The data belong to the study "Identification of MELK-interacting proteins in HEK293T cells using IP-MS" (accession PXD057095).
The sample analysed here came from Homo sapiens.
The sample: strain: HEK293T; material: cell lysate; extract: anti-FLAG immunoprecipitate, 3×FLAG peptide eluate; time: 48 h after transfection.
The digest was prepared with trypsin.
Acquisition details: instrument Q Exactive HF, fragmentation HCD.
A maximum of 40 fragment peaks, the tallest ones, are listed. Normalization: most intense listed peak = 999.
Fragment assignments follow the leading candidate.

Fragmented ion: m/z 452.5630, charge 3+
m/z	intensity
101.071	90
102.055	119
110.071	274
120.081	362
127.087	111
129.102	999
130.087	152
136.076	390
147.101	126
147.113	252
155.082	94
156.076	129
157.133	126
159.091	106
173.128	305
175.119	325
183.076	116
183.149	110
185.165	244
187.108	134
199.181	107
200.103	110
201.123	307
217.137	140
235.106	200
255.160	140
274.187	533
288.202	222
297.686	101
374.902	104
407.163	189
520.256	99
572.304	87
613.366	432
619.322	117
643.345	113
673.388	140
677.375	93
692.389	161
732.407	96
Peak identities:
  101.071 imm. Q
  102.055 imm. E
  110.071 imm. H
  175.119 y_1
  183.076 b_2-NH3
  200.103 b_2
  274.187 y_2
  520.256 y_4
  619.322 y_5
  732.407 y_6
Plausible peptides:
1) AQETGHLVMDVR [confident]
Modified residues: none; Calculated mass: 1354.6663 Da; Error: +0.6 ppm; Cleavages seen: 6 of 11; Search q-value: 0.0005; Precursor neutral mass: 1354.667 Da